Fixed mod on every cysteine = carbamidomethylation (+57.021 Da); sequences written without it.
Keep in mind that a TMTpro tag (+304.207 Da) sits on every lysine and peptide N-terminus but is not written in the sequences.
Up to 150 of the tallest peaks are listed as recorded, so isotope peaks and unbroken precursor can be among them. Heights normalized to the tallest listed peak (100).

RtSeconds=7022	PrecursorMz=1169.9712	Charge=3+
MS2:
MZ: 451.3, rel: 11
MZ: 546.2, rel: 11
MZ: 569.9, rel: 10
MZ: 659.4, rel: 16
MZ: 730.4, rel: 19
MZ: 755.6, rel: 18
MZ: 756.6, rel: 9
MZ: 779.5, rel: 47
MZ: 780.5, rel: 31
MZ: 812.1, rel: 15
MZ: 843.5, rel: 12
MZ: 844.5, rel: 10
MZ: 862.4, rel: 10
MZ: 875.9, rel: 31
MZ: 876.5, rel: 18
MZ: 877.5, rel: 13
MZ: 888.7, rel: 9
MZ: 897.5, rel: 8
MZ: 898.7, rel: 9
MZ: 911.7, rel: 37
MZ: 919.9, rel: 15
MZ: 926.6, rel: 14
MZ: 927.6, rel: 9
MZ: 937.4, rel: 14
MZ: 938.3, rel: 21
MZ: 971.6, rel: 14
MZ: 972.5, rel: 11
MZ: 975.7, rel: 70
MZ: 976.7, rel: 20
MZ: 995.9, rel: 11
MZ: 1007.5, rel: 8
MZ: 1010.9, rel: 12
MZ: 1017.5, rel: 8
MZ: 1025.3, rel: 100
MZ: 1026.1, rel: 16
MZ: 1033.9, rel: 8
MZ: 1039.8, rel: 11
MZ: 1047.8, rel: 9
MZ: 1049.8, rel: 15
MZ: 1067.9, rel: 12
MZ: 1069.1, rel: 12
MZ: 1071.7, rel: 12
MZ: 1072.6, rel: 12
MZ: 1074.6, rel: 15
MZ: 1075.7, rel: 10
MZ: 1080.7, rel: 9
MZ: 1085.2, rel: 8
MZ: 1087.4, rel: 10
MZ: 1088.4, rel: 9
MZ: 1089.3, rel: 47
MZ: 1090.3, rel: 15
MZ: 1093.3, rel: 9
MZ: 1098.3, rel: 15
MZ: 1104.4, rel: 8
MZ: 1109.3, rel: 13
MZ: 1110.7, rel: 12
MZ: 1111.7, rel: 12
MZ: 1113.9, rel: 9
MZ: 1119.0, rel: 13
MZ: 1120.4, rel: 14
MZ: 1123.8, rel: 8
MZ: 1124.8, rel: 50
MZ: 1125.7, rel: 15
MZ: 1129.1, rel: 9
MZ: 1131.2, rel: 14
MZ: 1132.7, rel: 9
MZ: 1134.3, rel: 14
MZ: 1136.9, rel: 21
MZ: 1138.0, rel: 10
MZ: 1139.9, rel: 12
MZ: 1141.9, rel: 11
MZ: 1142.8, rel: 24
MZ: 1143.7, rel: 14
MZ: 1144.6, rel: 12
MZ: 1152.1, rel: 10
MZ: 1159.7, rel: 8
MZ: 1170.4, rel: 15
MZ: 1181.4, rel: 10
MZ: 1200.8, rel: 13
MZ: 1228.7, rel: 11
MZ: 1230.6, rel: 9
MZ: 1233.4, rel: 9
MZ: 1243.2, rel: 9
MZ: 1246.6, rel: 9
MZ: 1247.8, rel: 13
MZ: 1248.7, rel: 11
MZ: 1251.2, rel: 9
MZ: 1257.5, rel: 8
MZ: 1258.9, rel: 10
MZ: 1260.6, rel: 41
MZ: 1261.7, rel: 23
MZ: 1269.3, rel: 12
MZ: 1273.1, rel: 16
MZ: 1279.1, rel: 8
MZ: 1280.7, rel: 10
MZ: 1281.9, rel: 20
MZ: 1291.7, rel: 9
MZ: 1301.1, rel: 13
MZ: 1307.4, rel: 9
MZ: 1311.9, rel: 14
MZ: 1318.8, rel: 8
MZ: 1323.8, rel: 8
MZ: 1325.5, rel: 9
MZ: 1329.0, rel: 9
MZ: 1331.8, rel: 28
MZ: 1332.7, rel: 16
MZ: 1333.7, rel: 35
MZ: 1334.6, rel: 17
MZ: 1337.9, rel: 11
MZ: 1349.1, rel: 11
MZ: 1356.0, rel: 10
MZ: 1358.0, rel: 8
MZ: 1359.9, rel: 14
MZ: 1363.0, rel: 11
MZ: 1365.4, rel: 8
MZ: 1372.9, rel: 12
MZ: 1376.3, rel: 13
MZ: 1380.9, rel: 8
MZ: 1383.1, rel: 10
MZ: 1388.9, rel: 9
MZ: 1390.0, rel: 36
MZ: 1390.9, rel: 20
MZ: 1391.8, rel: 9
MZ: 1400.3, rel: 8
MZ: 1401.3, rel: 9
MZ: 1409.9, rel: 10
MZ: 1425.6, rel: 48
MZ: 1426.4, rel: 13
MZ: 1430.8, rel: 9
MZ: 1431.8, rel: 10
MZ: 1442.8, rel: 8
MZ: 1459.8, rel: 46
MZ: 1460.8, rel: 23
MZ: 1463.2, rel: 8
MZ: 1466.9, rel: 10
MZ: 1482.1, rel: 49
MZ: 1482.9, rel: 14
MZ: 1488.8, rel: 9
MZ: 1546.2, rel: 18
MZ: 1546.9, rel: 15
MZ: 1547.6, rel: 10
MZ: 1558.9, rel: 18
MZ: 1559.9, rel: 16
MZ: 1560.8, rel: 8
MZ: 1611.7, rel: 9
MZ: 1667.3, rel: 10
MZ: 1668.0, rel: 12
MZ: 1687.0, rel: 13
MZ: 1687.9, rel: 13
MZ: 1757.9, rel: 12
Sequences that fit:
#1 GEVGHLGLALEELQAQVQATSTQLALEELR: near certain, 99%
Modifications: only the fixed ones | Formula: C146[13C]7H256N40[15N]2O51 | Precursor mass error: +0.4 ppm | Share of listed intensity explained: 39% | Bond coverage: 18 of 29 | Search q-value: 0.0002 | Protein match: Isoform 2 of Optic atrophy 3 protein (OPA3, Q9H6K4-2) | Measured neutral mass: 3506.892 Da | Order not fixed by the main ion series: G1-H5, G7-L10, E27-R30
Peak labels: 546.2 (y4), 659.4 (y5), 730.4 (y6), 843.5 (y7), 971.6 (y8), 1072.6 (y9), 1159.7 (y10), 1260.6 (y11), 1331.8 (y12), 1459.8 (y13), 1558.9 (y14), 1687.0 (y15), 1757.9 (y16), 1129.1 (y20++), 1363.0 (y25++), 897.5 (b6), 755.6 (b12++), 812.1 (b13++), 875.9 (b14++), 911.7 (b15++), 975.7 (b16++), 1025.3 (b17++), 1089.3 (b18++), 1124.8 (b19++), 1333.7 (b23++), 1390.0 (b24++), 1425.6 (b25++), 1482.1 (b26++), 1261.7 (y11 isotope), 1332.7 (y12 isotope), 1460.8 (y13 isotope), 1559.9 (y14 isotope), 1687.9 (y15 isotope)

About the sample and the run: The sample was sourced from Homo sapiens. The study tested whether extending the post-mortem interval from 12 to 18 hours changes transcript and protein abundance in human donor retinas. Paired eyes from 7 donors were used: the right eye retina was preserved at 12 hours and the left eye at 18 hours. Proteins were measured by TMTpro 16-plex quantitative proteomics, with all samples in one multiplex split into high-pH fractions. Recorded for this sample: material: retina (macular punch inferior to fovea); mixed in multiplex: post-mortem interval 12 h and 18 h, 7 donors; fraction: high pH fraction 29% acetonitrile. enzyme=trypsin. Instrument: Orbitrap Eclipse; fragmentation: CID. The fragment scans are low resolution (about ±0.5 m/z).